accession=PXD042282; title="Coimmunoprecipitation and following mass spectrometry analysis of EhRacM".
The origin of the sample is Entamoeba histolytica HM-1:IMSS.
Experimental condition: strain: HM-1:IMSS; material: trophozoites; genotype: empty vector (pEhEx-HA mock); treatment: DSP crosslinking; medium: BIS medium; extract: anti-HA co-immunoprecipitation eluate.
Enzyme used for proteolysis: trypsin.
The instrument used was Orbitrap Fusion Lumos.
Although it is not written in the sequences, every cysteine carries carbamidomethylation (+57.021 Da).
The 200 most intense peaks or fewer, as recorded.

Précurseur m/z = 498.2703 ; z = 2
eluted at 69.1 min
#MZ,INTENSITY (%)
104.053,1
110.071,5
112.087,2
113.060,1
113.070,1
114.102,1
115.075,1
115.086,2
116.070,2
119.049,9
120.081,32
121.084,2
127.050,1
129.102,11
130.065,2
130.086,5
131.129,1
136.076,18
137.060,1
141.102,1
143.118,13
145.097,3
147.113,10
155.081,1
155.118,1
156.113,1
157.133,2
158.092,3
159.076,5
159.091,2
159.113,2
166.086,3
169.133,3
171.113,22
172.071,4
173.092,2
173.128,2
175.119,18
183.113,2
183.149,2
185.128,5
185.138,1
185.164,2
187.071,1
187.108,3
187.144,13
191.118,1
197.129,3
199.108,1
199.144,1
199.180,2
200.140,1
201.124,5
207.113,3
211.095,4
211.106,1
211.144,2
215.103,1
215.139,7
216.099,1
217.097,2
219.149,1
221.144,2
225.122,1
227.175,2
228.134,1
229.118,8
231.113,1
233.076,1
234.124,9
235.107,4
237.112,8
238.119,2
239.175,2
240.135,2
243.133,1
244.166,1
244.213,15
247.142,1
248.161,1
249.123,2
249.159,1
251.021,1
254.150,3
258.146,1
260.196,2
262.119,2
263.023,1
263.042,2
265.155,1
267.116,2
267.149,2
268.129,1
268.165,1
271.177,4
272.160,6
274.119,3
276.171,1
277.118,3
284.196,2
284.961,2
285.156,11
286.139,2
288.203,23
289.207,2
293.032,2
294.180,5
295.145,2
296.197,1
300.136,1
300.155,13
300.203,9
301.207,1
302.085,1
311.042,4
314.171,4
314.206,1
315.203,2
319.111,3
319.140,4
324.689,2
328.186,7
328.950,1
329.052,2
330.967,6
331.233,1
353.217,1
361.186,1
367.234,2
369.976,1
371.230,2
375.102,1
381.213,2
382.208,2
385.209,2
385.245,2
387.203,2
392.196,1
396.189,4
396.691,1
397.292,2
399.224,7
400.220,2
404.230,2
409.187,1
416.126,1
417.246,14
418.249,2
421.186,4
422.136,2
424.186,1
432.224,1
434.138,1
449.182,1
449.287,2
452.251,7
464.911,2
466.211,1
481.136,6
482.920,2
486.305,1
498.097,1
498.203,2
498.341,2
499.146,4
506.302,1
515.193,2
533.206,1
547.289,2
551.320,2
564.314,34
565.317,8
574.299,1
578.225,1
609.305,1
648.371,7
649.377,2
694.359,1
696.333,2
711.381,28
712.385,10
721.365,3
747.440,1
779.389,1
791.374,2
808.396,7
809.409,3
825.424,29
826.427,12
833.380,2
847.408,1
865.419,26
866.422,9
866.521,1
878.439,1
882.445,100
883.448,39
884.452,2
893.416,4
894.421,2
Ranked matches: {"IGNFFELR": "firm"}
Theoretical neutral mass: 994.5236 Da | Share of listed intensity explained: 54% | Cleavages seen: 7 of 7 | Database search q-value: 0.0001 | Taxon: Entamoeba histolytica | Measured neutral mass: 994.526 Da | Residues the ladder does not order: none
Fragment annotation: y1 = 175.12 | y2 = 288.20 | y3 = 417.25 | y4 = 564.31 | y5 = 711.38 | y6 = 825.42 | y7 = 882.45 | b2 = 171.11 | b3 = 285.16 | b4 = 432.22 | y1-NH3 = 158.09 | y2-NH3 = 271.18 | y3-NH3 = 400.22 | y4-NH3 = 547.29 | y5-NH3 = 694.36 | y6-NH3 = 808.40 | y7-NH3 = 865.42 | b3-NH3 = 268.13 | a2 = 143.12 | a4 = 404.23 | GN internal = 172.07 | EL-CO internal = 215.14 | EL-H2O internal = 225.12 | NF-CO internal = 234.12 | EL internal = 243.13 | FE-CO internal = 249.12 | NF internal = 262.12 | FF-CO internal = 267.15 | FE internal = 277.12 | FF internal = 295.15 | GNF internal = 319.14 | NFF internal = 409.19 | FFE internal = 424.19 | GNFF internal = 466.21 | R-NH3 immonium = 112.09 | F immonium = 120.08 | F immonium M+1 = 121.08 | y2 M+1 = 289.21 | y3 M+1 = 418.25 | y4 M+1 = 565.32 | y5 M+1 = 712.39 | y6 M+1 = 826.43 | y7-NH3 M+1 = 866.42 | y7 M+1 = 883.45 | y7 M+2 = 884.45